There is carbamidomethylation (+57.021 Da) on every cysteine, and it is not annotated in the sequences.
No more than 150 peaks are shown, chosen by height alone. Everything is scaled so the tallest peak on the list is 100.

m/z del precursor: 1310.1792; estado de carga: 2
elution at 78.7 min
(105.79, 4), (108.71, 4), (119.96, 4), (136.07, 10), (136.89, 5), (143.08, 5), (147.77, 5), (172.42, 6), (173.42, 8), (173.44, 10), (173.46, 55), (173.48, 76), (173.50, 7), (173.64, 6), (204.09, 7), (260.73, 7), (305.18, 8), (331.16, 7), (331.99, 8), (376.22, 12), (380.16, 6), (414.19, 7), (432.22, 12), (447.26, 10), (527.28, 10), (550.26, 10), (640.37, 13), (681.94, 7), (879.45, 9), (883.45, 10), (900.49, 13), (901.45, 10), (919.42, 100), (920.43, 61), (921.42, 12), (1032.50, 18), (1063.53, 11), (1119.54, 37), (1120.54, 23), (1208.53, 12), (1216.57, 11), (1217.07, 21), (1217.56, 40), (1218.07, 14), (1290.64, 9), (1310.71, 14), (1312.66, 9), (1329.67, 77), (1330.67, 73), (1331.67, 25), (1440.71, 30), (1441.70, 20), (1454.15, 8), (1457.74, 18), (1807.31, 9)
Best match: LSTAATLNQYVQPISLPSGCAAAGTK [90%]
Chemical formula: C113H187N31O38S
Monoisotopic mass: 2618.3374 Da
Matched intensity: 58%
Bond coverage: 10 of 25
From protein: trypsin (ROHU_005027, A0A498NBA2)
Protein positions: 110-135
Neutral mass: 2618.344 Da
Fragment assignments: 919.42 = y10+ | 1329.67 = y14+ | 1330.67 = y14+ iso1 | 920.43 = y10+ iso1 | 1119.54 = y12+ | 1440.71 = y15-NH3+ | 1331.67 = y14+ iso2 | 1120.54 = y12+ iso1 | 1441.70 = y15-NH3+ iso1 | 1032.50 = y11+ | 1457.74 = y15+ | 900.49 = b9+ | 640.37 = b7-H2O+ | 376.22 = y4+ | 1063.53 = b10+ | 447.26 = y5+ | 136.07 = imm Y | 883.45 = b9-NH3+ | 527.28 = b6-H2O+ | 1312.66 = y14-NH3+ | 305.18 = y3+ | 331.16 = int. STAA

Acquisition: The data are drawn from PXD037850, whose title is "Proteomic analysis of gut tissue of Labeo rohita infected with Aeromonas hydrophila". The sample originates from Labeo rohita. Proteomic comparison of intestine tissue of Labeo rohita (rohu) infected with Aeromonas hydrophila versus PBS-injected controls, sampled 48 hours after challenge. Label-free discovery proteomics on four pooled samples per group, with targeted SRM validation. Recorded for this sample: material: intestine tissue; treatment: vehicle (PBS injection); time: 48 hours post infection. Digestion of the proteins employed trypsin. MS/MS on Orbitrap Fusion, fragmentation by HCD.